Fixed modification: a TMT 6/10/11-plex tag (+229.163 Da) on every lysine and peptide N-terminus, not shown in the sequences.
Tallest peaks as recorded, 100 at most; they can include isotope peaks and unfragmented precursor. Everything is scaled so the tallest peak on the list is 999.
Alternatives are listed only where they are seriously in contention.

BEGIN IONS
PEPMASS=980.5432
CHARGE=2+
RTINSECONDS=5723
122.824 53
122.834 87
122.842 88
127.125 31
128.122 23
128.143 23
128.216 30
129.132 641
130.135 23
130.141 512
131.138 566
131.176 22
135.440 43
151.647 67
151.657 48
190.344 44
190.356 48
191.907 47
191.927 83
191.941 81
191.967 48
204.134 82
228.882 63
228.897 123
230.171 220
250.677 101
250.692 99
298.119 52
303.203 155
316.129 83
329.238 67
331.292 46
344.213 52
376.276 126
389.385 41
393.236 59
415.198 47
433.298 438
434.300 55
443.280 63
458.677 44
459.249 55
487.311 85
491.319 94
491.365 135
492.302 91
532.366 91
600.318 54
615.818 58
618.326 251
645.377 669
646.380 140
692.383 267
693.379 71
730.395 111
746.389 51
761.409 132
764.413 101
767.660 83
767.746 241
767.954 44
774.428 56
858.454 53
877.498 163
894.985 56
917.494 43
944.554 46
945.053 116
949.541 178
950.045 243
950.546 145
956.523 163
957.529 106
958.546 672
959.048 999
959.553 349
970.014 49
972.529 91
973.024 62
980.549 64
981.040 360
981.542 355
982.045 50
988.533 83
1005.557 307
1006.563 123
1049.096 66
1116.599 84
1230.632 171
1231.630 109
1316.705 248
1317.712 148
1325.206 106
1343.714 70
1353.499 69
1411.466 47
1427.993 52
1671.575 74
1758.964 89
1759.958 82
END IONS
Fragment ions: 376.276 is y1, 433.298 is y2, 393.236 is b1, 492.302 is b2, 764.413 is b5, 877.498 is b6, 1005.557 is b7, 1316.705 is b10, 988.533 is b7-17, 980.549 is precursor^2, 230.171 is whole tag, 127.125 is reporter, 128.122 is reporter, 128.143 is reporter, 129.132 is reporter, 130.135 is reporter, 130.141 is reporter, 131.138 is reporter, 434.300 is y2 iso1, 1006.563 is b7 iso1, 1317.712 is b10 iso1
Rank 1: YVNSALQPVDPNGK, 0.90
Molecular formula: C82[13C]8H144N20[15N]2O26; Mass error: -5.7 ppm; Explained intensity: 29%; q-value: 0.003; Stretches of unproven order: N3-A5, P8-D10, P11-N12

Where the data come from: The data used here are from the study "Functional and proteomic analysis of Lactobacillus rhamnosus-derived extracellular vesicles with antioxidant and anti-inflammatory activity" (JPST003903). The sample material stems from Lacticaseibacillus rhamnosus. The sample: strain: BS-Pro-8 (KCTC 15876BP); material: bacterial vesicles (extracellular vesicles and cell-derived vesicles, pooled); method: TMT 6-plex, nano-LC C18, Orbitrap Exploris 480; tmt channels: extracellular vesicles and cell-derived vesicles. enzyme=trypsin. Fragment ions were generated by HCD.